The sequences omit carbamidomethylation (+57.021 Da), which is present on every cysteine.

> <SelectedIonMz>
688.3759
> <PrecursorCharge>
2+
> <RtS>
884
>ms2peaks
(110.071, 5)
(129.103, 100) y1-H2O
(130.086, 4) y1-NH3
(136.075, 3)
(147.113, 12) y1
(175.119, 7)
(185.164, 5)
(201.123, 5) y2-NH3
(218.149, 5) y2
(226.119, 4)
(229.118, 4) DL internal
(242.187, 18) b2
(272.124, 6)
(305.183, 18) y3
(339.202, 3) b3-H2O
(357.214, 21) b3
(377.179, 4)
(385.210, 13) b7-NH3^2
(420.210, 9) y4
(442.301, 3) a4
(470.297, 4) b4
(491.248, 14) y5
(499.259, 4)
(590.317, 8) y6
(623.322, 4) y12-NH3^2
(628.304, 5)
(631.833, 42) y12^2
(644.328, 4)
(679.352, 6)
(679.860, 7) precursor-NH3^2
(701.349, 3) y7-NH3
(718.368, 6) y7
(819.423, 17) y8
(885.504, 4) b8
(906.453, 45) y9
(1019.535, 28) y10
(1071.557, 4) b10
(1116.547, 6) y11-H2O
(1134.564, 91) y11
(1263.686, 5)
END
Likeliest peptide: IKDLSTQVADSAK, probability 0.99
Formula: C58H102N16O22 | Monoisotopic mass: 1374.7355 Da | Mass error: +1.3 ppm | Matched intensity: 90% | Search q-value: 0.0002 | Protein's organism: Vibrio cholerae | Measured neutral mass: 1374.737 Da | Stretches of unproven order: none

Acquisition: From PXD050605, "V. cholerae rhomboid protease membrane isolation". Sample organism: Vibrio cholerae O1 biovar El Tor str. N16961. Conditions of this sample: strain: N16961; material: membrane fraction; fraction: gel band 10. The digest was prepared with trypsin. Note that the instrument was Orbitrap Fusion Lumos.